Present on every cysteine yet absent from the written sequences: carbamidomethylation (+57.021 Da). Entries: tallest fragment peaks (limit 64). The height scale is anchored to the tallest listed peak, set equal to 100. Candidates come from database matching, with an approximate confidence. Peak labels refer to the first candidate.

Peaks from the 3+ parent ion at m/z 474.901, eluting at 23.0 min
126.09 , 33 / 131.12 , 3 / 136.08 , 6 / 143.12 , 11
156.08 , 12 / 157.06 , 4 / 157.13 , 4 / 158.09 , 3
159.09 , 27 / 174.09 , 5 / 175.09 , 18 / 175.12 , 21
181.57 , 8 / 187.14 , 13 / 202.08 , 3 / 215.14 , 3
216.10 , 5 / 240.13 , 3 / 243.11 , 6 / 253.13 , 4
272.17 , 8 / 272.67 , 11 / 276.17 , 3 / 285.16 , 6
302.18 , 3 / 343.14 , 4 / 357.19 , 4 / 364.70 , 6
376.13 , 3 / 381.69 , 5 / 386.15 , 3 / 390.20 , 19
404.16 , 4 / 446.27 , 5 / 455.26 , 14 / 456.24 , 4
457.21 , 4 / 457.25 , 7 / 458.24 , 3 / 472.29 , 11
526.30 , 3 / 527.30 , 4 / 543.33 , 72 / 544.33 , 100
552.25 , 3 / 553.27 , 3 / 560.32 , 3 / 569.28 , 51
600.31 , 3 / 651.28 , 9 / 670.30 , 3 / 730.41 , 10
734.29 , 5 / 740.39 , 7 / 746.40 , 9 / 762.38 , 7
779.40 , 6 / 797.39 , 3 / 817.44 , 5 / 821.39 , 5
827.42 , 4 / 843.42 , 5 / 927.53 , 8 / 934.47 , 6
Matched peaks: 126.09 Imm-K(ac)-NH3, 143.12 Imm-K(ac), 156.08 y1, 243.11 y2, 343.14 b3-H2O, 457.21 y4, 651.28 y6, 821.39 y7, 934.47 y8
Sequences that fit: {"ICSQLK[Acetyl]GHVDSH": 0.75}
Observed mass: 1421.681 Da

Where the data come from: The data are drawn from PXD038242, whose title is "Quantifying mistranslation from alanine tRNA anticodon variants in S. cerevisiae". Taxonomy: Saccharomyces cerevisiae. The study measures how much alanine is wrongly incorporated into yeast proteins when cells express one of 57 alanine tRNAs with altered anticodons. Each strain carries a single-copy plasmid with one tRNA variant under doxycycline induction, and the proteome is analysed by LC-MS/MS to detect substitutions of the codon-specified amino acid by alanine. Recorded for this sample: material: cells; medium: medium lacking leucine and uracil. The protease used was trypsin. The measurements used Orbitrap Eclipse as the mass spectrometer and HCD for fragmentation.